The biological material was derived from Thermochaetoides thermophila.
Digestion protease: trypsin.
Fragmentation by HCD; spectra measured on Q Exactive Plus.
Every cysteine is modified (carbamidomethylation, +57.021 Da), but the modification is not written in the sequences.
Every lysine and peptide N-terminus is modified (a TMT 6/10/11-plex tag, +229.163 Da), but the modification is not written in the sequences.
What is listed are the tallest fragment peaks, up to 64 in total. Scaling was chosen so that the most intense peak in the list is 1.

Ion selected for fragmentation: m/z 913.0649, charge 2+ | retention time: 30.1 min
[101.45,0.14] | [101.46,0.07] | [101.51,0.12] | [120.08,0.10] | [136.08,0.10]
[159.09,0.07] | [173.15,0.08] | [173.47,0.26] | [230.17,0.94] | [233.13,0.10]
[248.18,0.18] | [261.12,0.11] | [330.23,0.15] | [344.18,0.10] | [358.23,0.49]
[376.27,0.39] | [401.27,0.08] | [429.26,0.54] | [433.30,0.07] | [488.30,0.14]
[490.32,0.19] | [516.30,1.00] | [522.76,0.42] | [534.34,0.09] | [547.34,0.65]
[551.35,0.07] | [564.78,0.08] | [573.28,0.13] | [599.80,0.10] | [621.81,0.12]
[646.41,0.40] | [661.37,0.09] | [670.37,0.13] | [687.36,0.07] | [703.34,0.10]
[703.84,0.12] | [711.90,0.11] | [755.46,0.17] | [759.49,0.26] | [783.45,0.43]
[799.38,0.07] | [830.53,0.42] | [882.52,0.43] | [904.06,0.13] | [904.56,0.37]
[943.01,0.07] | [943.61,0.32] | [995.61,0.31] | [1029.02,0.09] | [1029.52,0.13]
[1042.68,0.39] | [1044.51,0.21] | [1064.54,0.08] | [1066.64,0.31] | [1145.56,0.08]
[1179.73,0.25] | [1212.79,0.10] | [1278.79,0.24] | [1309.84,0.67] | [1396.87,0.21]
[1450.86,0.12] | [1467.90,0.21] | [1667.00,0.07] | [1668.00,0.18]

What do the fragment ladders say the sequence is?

Neutral mass 1824.115 Da (precursor m/z 913.0649, 2+).

y series read C-terminus first; origin at water plus a proton (19.018):
y1 376.27: +357.25 = K(+229.16)
y2 490.32: +114.05 = N
y3 547.34: +57.02 = G
y4 646.41: +99.07 = V
y5 759.49: +113.08 = L/I
y6 830.53: +71.04 = A
y7 943.61: +113.08 = L/I
y8 1042.68: +99.07 = V
y10 1212.79: +170.11 = a mass that would fit A + V, or G + L/I
y11 1309.84: +97.05 = P
y12 1396.87: +87.03 = S
y13 1467.90: +71.03 = A
Taking the last y ion from MH+ leaves 357.22 = Q with the terminal +229.16

The b-ion series, read from the N-terminus, with a start of 1.007 (one proton):
b1 358.23: +357.22 = Q with the terminal +229.16
b2 429.26: +71.03 = A
b3 516.30: +87.04 = S
b5 670.37: +154.07 = a mass that would fit G + P
b6 783.45: +113.08 = L/I
b7 882.52: +99.07 = V
b8 995.61: +113.09 = L/I
b9 1066.64: +71.03 = A
b10 1179.73: +113.09 = L/I
b11 1278.79: +99.06 = V
Remaining mass between the last b ion and MH+ - H2O: 528.32 = a gap of unknown composition

Given the precursor mass, the b ion at 670.37 and the y ion at 1212.79 break bonds that are 57.03 apart: G

We match the spectrum to QASPGIVIALVGNK, calculated mass 1824.124 Da. Telling L from I takes more than these masses.

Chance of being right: 99%
Assignments:
whole tag	230.17
a1	330.23
b1	358.23
y1	376.27
a2	401.27
b2	429.26
a3	488.30
y2	490.32
b3	516.30
y3	547.34
internal PGIVIA	551.35
y4	646.41
b5	670.37
a6	755.46
y5	759.49
b6	783.45
y6	830.53
b7	882.52
parent-H2O^2	904.06
parent-NH3^2	904.56
y7	943.61
b8	995.61
y8	1042.68
b9	1066.64
b10	1179.73
y10	1212.79
b11	1278.79
y11	1309.84
y12	1396.87
y13	1467.90